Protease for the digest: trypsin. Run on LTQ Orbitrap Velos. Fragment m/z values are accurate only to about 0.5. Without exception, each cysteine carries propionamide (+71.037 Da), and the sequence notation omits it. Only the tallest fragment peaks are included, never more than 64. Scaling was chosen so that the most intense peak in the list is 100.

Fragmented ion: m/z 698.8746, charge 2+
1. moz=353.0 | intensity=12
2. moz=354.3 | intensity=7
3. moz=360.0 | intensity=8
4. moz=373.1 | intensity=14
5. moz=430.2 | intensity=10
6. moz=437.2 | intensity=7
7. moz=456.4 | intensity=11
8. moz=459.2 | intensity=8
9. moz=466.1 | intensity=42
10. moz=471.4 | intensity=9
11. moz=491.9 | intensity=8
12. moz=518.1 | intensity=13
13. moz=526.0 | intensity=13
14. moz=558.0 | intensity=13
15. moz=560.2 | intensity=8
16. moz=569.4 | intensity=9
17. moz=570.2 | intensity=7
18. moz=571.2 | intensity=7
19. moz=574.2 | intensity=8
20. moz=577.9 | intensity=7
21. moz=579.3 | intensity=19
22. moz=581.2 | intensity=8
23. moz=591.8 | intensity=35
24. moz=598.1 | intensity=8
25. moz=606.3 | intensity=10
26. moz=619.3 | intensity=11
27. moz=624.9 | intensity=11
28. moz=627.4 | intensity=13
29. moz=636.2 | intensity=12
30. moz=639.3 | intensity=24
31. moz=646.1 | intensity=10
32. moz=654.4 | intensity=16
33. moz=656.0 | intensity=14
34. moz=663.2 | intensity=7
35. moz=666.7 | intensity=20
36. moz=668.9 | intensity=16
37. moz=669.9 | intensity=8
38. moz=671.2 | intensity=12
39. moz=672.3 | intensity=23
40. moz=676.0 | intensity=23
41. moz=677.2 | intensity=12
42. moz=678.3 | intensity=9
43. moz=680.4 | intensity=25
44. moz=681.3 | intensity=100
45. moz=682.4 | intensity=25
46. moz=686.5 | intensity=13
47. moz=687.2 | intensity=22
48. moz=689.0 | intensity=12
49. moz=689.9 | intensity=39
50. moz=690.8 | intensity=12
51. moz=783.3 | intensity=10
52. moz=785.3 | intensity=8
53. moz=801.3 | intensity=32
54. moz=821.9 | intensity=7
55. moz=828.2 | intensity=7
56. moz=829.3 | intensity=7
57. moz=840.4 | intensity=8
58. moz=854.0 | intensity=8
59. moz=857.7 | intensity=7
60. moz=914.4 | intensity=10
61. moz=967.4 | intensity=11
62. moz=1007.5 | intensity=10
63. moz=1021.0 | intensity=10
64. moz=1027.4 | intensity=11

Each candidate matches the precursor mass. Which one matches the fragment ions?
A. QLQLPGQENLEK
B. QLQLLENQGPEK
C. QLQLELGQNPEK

B.

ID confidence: near certain
Peak identities: 466.1 = b4-NH3+; 689.9 = prec-H2O++; 801.3 = y7+; 672.3 = y6+; 579.3 = b5-NH3+; 373.1 = y3+; 558.0 = y5+; 353.0 = b3-NH3+; 1027.4 = y9+; 967.4 = b8+; 430.2 = y4+; 783.3 = y7-H2O+; 914.4 = y8+; 1007.5 = b9-NH3+